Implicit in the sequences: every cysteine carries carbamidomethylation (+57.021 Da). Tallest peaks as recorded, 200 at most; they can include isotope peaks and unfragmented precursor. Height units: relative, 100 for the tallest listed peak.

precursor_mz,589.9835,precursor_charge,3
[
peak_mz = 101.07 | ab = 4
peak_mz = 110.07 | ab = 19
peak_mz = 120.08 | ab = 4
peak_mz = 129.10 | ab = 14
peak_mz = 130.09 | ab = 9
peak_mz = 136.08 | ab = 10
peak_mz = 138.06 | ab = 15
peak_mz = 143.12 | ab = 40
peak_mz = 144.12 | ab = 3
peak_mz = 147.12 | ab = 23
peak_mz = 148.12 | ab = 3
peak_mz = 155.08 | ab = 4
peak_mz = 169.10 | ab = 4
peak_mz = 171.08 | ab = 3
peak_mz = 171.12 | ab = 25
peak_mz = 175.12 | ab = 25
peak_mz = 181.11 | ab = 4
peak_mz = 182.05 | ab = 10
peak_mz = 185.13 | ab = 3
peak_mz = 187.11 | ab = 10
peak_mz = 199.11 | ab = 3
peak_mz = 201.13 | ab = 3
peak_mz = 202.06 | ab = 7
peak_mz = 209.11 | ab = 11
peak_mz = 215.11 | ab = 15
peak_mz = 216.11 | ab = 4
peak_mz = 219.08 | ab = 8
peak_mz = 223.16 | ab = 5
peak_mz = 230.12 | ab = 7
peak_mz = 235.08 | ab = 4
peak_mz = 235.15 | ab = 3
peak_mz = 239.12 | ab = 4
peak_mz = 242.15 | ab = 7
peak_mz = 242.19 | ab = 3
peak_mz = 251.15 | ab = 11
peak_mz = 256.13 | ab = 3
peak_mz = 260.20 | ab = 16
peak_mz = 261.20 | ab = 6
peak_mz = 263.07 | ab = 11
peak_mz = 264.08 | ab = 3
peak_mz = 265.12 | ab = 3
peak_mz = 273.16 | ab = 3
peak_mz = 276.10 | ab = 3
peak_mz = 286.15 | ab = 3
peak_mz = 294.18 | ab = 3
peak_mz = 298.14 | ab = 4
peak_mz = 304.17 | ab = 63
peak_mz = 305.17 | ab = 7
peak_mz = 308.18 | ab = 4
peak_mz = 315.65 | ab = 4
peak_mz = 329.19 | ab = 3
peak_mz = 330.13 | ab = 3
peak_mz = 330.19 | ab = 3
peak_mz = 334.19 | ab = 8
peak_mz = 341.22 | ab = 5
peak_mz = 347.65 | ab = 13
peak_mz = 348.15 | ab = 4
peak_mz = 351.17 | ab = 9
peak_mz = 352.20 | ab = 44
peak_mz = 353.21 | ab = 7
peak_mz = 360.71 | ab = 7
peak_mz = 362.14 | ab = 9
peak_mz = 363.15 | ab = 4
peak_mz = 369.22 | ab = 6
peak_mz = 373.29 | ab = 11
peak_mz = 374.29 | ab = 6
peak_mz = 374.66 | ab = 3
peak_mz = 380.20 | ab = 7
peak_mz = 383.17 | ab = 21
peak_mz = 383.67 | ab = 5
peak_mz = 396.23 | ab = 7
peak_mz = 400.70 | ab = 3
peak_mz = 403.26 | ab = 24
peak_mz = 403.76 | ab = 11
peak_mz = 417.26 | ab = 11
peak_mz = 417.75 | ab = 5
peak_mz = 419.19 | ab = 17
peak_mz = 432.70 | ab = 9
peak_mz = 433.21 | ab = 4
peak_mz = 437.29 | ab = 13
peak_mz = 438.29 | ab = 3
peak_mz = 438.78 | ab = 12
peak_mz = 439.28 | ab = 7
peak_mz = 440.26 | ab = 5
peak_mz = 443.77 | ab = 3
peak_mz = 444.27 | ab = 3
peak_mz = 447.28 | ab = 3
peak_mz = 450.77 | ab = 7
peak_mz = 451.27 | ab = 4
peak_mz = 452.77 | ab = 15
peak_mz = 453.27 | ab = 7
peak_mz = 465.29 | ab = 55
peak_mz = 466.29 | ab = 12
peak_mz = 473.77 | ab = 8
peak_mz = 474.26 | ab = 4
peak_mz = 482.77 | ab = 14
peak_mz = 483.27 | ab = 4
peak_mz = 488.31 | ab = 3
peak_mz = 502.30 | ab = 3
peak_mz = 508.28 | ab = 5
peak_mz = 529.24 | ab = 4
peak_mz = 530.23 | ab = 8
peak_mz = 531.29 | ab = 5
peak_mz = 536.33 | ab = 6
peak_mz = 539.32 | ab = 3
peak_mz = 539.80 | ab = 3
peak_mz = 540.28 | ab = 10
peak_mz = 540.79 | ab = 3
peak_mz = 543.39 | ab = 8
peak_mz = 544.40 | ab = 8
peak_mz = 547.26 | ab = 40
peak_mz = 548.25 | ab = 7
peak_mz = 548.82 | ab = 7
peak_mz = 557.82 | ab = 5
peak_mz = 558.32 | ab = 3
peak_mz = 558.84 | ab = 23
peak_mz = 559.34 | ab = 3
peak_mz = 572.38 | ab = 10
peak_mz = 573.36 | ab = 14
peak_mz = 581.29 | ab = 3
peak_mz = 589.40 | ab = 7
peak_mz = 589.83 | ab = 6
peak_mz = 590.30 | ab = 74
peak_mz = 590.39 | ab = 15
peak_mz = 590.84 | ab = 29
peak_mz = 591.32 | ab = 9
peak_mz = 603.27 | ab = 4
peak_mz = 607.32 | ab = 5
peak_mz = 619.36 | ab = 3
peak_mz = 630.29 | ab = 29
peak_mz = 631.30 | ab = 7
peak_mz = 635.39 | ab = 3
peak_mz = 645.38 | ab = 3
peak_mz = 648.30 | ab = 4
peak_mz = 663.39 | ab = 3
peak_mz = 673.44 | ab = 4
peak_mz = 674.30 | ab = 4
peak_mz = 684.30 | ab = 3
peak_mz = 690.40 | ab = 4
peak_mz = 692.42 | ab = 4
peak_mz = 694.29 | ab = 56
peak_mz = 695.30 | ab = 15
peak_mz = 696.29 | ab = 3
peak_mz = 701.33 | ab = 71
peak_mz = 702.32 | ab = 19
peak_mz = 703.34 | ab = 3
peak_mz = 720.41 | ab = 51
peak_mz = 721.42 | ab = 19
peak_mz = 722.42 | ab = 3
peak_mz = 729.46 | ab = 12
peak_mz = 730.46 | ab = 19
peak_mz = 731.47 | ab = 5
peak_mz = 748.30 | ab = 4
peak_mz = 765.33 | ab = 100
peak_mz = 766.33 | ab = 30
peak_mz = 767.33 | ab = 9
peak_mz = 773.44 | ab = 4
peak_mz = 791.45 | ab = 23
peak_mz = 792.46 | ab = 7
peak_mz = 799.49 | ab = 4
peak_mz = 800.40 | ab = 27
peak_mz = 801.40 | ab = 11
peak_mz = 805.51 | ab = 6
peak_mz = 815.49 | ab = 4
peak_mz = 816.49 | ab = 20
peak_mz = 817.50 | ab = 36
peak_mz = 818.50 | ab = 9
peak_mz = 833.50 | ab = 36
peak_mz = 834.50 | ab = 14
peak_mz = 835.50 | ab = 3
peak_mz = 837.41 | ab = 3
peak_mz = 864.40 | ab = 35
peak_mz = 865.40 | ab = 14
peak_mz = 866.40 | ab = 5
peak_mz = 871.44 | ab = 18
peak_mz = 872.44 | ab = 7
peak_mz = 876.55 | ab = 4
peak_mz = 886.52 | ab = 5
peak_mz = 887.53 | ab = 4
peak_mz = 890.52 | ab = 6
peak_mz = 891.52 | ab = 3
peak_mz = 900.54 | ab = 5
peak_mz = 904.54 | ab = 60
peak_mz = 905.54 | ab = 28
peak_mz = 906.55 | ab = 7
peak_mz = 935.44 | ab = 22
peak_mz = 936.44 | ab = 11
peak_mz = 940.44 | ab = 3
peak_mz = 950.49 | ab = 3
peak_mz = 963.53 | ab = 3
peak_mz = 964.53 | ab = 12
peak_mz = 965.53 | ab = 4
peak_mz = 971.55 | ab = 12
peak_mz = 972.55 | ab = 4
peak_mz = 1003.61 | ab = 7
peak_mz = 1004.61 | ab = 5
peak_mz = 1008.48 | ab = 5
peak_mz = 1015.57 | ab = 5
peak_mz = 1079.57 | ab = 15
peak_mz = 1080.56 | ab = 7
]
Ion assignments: 101.07 [imm Q], 110.07 [imm H], 143.12 [int GI-CO], 144.12 [int GI-CO isotope], 171.12 [int GI], 175.12 [y1+], 185.13 [int IA], 199.11 [int PT], 219.08 [int AM(+15.99)], 223.16 [int HL-CO], 239.12 [int TH], 242.15 [int GIA], 251.15 [int HL], 256.13 [int PTG], 265.12 [y4-H2O++], 276.10 [int M(+15.99)Q], 286.15 [y2-H2O+], 304.17 [y2+], 305.17 [y2+ isotope], 315.65 [y5-CH4SO++], 334.19 [b3-H2O+], 341.22 [int GIAV], 347.65 [y5++], 348.15 [y5++ isotope], 351.17 [y6-CH4SO++], 352.20 [b3+], 353.21 [b3+ isotope], 360.71 [b7++], 369.22 [int LPTG], 374.66 [y6-NH3++], 383.17 [y6++], 383.67 [y6++ isotope], 400.70 [y7-CH4SO++], 417.26 [b8++], 417.75 [b8++ isotope], 419.19 [y3+], 432.70 [y7++], 433.21 [y7++ isotope], 437.29 [a4+], 438.29 [a4+ isotope], 440.26 [int PTGIA], 443.77 [b9-H2O++], 444.27 [b9-H2O++ isotope], 447.28 [b4-H2O+], 452.77 [b9++], 453.27 [b9++ isotope], 465.29 [b4+], 466.29 [b4+ isotope], 502.30 [b10++], 529.24 [y4-H2O+], 530.23 [y4-NH3+], 539.32 [int PTGIAV], 547.26 [y4+], 630.29 [y5-CH4SO+], 631.30 [y5-CH4SO+ isotope], 635.39 [a6+], 645.38 [b6-H2O+], 663.39 [b6+], 692.42 [a7+], 694.29 [y5+], 695.30 [y5+ isotope], 701.33 [y6-CH4SO+], 720.41 [b7+], 721.42 [b7+ isotope], 722.42 [b7+ 2nd isotope], 748.30 [y6-NH3+], 765.33 [y6+], 766.33 [y6+ isotope], 767.33 [y6+ 2nd isotope], 800.40 [y7-CH4SO+], 801.40 [y7-CH4SO+ isotope], 805.51 [a8+], 815.49 [b8-H2O+], 833.50 [b8+], 834.50 [b8+ isotope], 835.50 [b8+ 2nd isotope], 864.40 [y7+], 865.40 [y7+ isotope], 866.40 [y7+ 2nd isotope], 871.44 [y8-CH4SO+], 872.44 [y8-CH4SO+ isotope], 876.55 [a9+], 886.52 [b9-H2O+], 887.53 [b9-H2O+ isotope], 904.54 [b9+], 905.54 [b9+ isotope], 906.55 [b9+ 2nd isotope], 935.44 [y8+], 936.44 [y8+ isotope], 1003.61 [b10+], 1004.61 [b10+ isotope]
Assignment: LTHLPTGIAVAM(+15.99)QDER, probability 99%
Calculated monoisotopic mass: 1766.8985 Da
Share of listed intensity explained: 59%
Bonds covered: 12 of 15
Precursor neutral mass: 1766.929 Da
Likely also present: VDM(+15.99)SGEGIILK/2 at m/z 589.32, with 147.12 [y1+], 215.11 [b2+], 260.20 [y2+], 362.14 [b3+], 373.29 [y3+], 543.39 [y5+], 729.46 [y7+], 816.49 [y8+], 963.53 [y9+]

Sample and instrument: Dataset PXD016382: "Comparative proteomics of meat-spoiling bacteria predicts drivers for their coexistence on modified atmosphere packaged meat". Experimental condition: material: bacterial cells; medium: meat simulation medium; time: exponential growth phase. The peptides result from digestion with trypsin. These are HCD spectra acquired on Q Exactive HF-X.